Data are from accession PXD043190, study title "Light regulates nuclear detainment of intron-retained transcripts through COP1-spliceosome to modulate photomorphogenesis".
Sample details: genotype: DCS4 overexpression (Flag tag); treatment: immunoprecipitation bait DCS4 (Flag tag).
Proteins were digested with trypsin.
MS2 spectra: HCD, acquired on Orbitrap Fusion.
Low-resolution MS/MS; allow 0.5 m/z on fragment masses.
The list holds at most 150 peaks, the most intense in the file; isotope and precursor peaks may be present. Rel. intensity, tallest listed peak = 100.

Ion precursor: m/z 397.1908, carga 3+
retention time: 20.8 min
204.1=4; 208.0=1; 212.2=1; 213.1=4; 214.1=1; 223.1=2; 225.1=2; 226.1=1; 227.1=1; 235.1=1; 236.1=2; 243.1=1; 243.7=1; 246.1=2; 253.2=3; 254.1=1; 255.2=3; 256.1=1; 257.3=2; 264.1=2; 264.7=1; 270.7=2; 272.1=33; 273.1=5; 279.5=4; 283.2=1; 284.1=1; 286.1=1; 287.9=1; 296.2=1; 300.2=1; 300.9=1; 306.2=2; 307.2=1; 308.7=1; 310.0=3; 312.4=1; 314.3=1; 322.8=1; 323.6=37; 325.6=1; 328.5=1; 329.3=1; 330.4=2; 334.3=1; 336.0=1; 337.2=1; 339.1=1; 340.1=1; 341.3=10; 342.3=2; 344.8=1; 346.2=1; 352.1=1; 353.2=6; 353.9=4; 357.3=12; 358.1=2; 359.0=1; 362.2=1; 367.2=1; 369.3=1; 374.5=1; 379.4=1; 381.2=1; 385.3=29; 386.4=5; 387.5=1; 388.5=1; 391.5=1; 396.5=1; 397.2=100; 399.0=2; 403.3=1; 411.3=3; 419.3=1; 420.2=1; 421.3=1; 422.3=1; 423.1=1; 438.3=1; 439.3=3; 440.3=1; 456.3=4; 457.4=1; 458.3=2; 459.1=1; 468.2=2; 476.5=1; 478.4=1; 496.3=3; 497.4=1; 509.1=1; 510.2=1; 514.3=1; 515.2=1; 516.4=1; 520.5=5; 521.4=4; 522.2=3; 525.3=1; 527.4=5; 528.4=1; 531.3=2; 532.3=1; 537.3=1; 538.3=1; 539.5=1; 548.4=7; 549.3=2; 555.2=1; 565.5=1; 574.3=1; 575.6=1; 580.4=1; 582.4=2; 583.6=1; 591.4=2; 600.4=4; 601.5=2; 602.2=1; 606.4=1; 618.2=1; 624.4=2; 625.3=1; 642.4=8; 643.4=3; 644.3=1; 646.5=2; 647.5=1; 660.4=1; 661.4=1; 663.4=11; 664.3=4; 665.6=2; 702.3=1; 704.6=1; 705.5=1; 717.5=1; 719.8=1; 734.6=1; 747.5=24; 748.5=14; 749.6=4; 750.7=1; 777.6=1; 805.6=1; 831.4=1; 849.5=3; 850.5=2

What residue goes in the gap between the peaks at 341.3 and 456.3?
With a residue mass of 115.0, aspartate (D) matches the gap of 115.0.

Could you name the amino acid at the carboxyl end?
Residue: lysine (K).

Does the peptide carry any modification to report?
The answer is no.

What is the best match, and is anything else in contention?
RDLYDADHGK, almost certain

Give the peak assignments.
204.1 (y2), 272.1 (b2), 341.3 (y3), 357.3 (a3), 385.3 (b3), 386.4 (b3 M+1), 439.3 (y4-NH3), 440.3 (y4-NH3 M+1), 456.3 (y4), 457.4 (y4 M+1), 527.4 (y5), 528.4 (y5 M+1), 548.4 (b4), 549.3 (b4 M+1), 642.4 (y6), 643.4 (y6 M+1), 663.4 (b5), 664.3 (b5 M+1), 849.5 (b7), 850.5 (b7 M+1)

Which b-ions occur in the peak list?
b2, b3, b4, b5 and b7.

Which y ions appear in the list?
y2, y3, y4, y5 and y6.

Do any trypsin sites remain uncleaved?
Missed sites: 1, after R1.